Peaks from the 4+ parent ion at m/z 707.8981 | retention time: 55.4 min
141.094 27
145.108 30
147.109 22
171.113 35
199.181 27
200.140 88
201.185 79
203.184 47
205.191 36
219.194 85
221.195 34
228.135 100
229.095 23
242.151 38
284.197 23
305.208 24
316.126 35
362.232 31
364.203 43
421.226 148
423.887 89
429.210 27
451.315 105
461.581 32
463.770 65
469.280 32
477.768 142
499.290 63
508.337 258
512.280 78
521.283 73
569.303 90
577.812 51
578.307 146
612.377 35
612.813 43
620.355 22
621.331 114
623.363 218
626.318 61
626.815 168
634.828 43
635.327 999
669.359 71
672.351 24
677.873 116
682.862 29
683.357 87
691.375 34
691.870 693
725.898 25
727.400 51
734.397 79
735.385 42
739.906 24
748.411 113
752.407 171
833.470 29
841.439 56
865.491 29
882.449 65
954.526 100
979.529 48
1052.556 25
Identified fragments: y1 451.315; y2 508.337; y3 623.363; y4 752.407; y5 865.491; y6 979.529; b1 362.232; b2 499.290; b3 612.377; b4 727.400; b4^2 364.203; b5 841.439; b5^2 421.226; b6 954.526; b6^2 477.768; b7^2 521.283; b8^2 578.307; b9^2 635.327; b10^2 691.870; b11^2 748.411; b13^2 833.470; y4-H2O 734.397; y4-NH3 735.385; b7-H2O^2 512.280; b8-H2O^2 569.303; b9-H2O^2 626.318; b9-NH3^2 626.815; b10-H2O^2 682.862; b10-NH3^2 683.357; b11-NH3^2 739.906; IG internal 171.113; NI-CO internal 200.140; NI internal 228.135; NN internal 229.095; IGA internal 242.151; LIG internal 284.197; SNN internal 316.126; NISN internal 429.210; intact tag 305.208
Candidates:
1) [+304.2054]-GHLDNISNNLLIGAINIEN[+0.9840]GK[+304.2054], probability 0.99
PTMs: an iTRAQ 8-plex tag on the N-terminus, deamidation on N19 and an iTRAQ 8-plex tag on K21 | Elemental formula: C109[13C]14H206N34[15N]2O39 | Mass error: -0.7 ppm | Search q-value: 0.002 | Protein: Aconitate hydratase, mitochondrial (Aco2, Q9ER34) | Protein positions: 608-628 | Measured neutral mass: 2827.563 Da

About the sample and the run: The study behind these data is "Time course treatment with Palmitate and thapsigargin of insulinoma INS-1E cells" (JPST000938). Sample species: Rattus rattus. Recorded for this sample: material: INS-1E insulinoma cells; strain: INS-1E. Proteins were cut into peptides with trypsin. Instrument and fragmentation method: LTQ Orbitrap Velos, HCD.